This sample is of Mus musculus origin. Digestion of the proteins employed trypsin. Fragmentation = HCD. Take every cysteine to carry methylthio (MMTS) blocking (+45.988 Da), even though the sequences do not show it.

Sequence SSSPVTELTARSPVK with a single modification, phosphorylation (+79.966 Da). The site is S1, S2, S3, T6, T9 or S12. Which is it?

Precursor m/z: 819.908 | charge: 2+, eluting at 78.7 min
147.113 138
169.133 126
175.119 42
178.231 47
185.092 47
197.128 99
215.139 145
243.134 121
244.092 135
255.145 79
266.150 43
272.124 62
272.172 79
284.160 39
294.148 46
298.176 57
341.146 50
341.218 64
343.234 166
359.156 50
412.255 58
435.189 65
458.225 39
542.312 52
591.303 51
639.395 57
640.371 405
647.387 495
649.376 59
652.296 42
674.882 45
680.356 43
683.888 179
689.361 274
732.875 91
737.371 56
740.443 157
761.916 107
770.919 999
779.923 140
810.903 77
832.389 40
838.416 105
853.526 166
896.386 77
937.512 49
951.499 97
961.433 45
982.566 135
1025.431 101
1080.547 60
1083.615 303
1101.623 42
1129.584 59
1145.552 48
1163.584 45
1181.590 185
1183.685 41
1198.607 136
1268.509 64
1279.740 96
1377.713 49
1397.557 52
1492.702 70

The modified site is S12, giving SSSPVTELTARS[+79.9663]PVK. The site that agrees with y(6) at 737.371 and b(11) at 1129.584 is S12 and not T9. Checked against y(7) at 838.416, y(8) at 951.499 and y(9) at 1080.547: S12 fits, no fit for T6. Localization to S12 is in line with y(12)++ at 689.361, y(7) at 838.416 and y(10) at 1181.590; localization to S3 is not.

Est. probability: 99%
Peak labels: 147.113 -> y(1) +K, 343.234 -> y(3) +PV, 737.371 -> y(6) +ARS[+79.9663], 838.416 -> y(7) +T, 951.499 -> y(8) +L, 1080.547 -> y(9) +E, 1181.590 -> y(10) +T, 591.303 -> y(10)++, 1377.713 -> y(12) +PV, 689.361 -> y(12)++, 732.875 -> y(13)++ +S, 359.156 -> b(4), 458.225 -> b(5) +V, 1129.584 -> b(11), 1492.702 -> b(14) +S[+79.9663]PV, 412.255 -> y(4)-H3PO4, 639.395 -> y(6)-H3PO4, 740.443 -> y(7)-H3PO4, 853.526 -> y(8)-H3PO4, 982.566 -> y(9)-H3PO4, 1083.615 -> y(10)-H3PO4, 1163.584 -> y(10)-H2O, 542.312 -> y(10)-H3PO4++, 1279.740 -> y(12)-H3PO4, 640.371 -> y(12)-H3PO4++, 680.356 -> y(12)-H2O++, 683.888 -> y(13)-H3PO4++, 244.092 -> b(3)-H2O, 341.146 -> b(4)-H2O, 1198.607 -> b(12)-H3PO4, 770.919 -> parent-H3PO4++, 810.903 -> parent-H2O++, 169.133 -> internal PV-CO, 185.092 -> internal SP, 197.128 -> internal PV, 215.139 -> internal LT, 243.134 -> internal EL, 266.150 -> internal SPV-H2O, 272.124 -> internal SSP, 284.160 -> internal SPV, 298.176 -> internal PVT